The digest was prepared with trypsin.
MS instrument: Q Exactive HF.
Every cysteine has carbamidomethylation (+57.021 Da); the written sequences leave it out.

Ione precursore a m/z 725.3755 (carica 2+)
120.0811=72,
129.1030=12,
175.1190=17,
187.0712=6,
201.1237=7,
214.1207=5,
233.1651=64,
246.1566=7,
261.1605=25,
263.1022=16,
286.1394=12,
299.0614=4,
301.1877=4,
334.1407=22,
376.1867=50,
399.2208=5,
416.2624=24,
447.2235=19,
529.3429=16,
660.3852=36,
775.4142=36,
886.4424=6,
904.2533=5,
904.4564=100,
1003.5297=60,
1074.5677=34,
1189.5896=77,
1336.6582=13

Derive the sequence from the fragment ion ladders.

The precursor's neutral mass is 1448.736 Da, given m/z 725.3755 and charge 2+.

We read the y series from the C-terminus, starting from water plus a proton (19.018):
y1 175.1190: +156.1012 = R
y2 246.1566: +71.0376 = A
y4 416.2624: +170.1058 = a gap consistent with A + V, or G + L/I
y5 529.3429: +113.0805 = L/I
y6 660.3852: +131.0423 = M
y7 775.4142: +115.0290 = D
y8 904.4564: +129.0422 = E
y9 1003.5297: +99.0733 = V
y10 1074.5677: +71.0380 = A
y11 1189.5896: +115.0219 = D
y12 1336.6582: +147.0686 = F
End of the y ladder to MH+: 113.09 = L/I

We read the b series from the N-terminus, starting from a proton (1.007):
b2 261.1605: +260.1532 = a gap consistent with F + L/I
b3 376.1867: +115.0262 = D
b4 447.2235: +71.0368 = A

Partial sequence: LFDAVEDML<170.1058>AR. L = Leu or Ile.

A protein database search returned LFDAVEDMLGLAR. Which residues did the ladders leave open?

- GL: calculated 170.106, observed 170.1058
Peptide mass: 1448.733 Da (calculated).

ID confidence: very high
Peak labels: y8 at 904.4564, y11 at 1189.5896, immonium F at 120.0811, a2 at 233.1651, y9 at 1003.5297, b3 at 376.1867, y7 at 775.4142, y6 at 660.3852, y10 at 1074.5677, b2 at 261.1605, y4 at 416.2624, internal-FDA at 334.1407, b4 at 447.2235, y1 at 175.1190, internal-FD at 263.1022, y5 at 529.3429, y12 at 1336.6582, internal-DAV at 286.1394, y2 at 246.1566, internal-DA at 187.0712, y8-H2O at 886.4424